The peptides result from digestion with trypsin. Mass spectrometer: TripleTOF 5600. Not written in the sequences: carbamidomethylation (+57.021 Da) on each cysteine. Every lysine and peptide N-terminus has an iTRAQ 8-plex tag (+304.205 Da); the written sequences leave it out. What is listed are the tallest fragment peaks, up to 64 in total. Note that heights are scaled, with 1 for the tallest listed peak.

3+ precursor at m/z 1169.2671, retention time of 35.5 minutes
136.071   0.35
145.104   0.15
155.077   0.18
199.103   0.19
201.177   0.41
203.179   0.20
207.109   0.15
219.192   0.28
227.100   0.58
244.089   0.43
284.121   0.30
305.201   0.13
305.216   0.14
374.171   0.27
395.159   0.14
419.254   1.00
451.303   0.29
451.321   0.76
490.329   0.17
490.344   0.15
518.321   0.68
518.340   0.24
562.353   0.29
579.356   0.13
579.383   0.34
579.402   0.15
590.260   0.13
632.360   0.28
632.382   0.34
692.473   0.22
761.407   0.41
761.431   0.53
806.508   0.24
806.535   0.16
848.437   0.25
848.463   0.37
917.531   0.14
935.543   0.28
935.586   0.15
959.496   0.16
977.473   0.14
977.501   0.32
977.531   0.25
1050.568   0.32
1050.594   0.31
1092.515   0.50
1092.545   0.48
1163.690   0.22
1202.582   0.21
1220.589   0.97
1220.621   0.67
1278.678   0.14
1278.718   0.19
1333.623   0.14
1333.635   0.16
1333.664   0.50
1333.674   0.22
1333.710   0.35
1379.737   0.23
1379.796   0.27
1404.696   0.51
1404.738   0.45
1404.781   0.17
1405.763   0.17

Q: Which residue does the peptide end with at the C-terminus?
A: K, lysine.

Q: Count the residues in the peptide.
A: It has 25 residues.

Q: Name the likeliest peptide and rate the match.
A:
#1 NVNESEDQLAYEGPEFTDLDENLQK: 99%

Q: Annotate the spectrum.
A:
374.171  PEF internal
419.254  b1
451.321  y1
490.329  a2
518.321  b2
562.353  y2-NH3
579.383  y2
632.360  b3
692.473  y3
761.407  b4
806.508  y4
848.437  b5
917.531  y5-H2O
935.543  y5
977.473  b6
1050.568  y6
1092.515  b7
1202.582  b8-H2O
1220.589  b8
1278.678  y8
1333.664  b9
1379.737  y9
1404.696  b10

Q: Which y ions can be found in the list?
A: y1, y2, y3, y4, y5, y6, y8 and y9.

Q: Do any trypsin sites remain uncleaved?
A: No missed sites.

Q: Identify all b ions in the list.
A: b1, b2, b3, b4, b5, b6, b7, b8, b9 and b10.